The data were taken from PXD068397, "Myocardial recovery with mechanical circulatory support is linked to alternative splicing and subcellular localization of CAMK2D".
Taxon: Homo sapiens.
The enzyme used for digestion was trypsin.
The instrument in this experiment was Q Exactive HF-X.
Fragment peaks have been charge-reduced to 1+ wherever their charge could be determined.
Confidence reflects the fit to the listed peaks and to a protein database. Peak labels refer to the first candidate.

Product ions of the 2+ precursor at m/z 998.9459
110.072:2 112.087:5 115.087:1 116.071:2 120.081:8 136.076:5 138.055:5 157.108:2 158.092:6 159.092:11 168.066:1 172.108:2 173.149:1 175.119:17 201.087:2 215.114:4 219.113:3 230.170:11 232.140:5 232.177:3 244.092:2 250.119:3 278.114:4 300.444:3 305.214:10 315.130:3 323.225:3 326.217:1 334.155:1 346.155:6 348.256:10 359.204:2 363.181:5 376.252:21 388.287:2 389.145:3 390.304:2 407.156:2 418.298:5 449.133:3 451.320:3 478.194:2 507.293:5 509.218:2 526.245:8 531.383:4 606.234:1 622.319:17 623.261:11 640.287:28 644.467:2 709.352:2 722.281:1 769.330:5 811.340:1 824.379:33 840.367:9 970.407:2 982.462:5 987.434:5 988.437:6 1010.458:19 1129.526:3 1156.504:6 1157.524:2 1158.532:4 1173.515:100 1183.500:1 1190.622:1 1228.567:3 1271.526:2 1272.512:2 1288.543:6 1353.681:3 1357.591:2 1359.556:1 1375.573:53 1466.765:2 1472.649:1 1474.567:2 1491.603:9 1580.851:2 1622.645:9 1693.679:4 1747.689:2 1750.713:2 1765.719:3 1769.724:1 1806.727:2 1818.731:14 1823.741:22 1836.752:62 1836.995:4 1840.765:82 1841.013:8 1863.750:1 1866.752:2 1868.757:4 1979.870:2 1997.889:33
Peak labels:
175.119 → y1
232.140 → y2
363.181 → y3
526.245 → y4
640.287 → y5
769.330 → y6
840.367 → y7
987.434 → y8
1173.515 → y9
1288.543 → y10
1375.573 → y11
376.252 → b1
507.293 → b2
622.319 → b3
709.352 → b4
824.379 → b5
1010.458 → b6
1157.524 → b7
1228.567 → b8
157.108 → y1-H2O
158.092 → y1-NH3
215.114 → y2-NH3
346.155 → y3-NH3
509.218 → y4-NH3
623.261 → y5-NH3
970.407 → y8-NH3
1271.526 → y10-NH3
348.256 → a1
982.462 → a6
1129.526 → a7
201.087 → AE internal
219.113 → FA internal
244.092 → EN internal
250.119 → NY-CO internal
278.114 → NY internal
315.130 → AEN internal
334.155 → WF internal
389.145 → SDW internal
407.156 → ENY internal
449.133 → MDSD internal
478.194 → AENY internal
112.087 → immonium R-NH3
120.081 → immonium F
136.076 → immonium Y
159.092 → immonium W
305.214 → cleaved tag
988.437 → y8 M+1
Match: [+304.2071]-AMDSDWFAENYMGR
Estimated probability: 0.99
Modifications: a TMTpro tag on the N-terminus
Elemental formula: C81[13C]7H126N20[15N]2O27S2
Precursor mass error: -0.4 ppm
Share of listed intensity explained: 57%
Bonds covered: 13 of 13
Protein: Trifunctional enzyme subunit beta, mitochondrial (HADHB, P55084)
Protein positions: 392-405
Precursor neutral mass: 1995.877 Da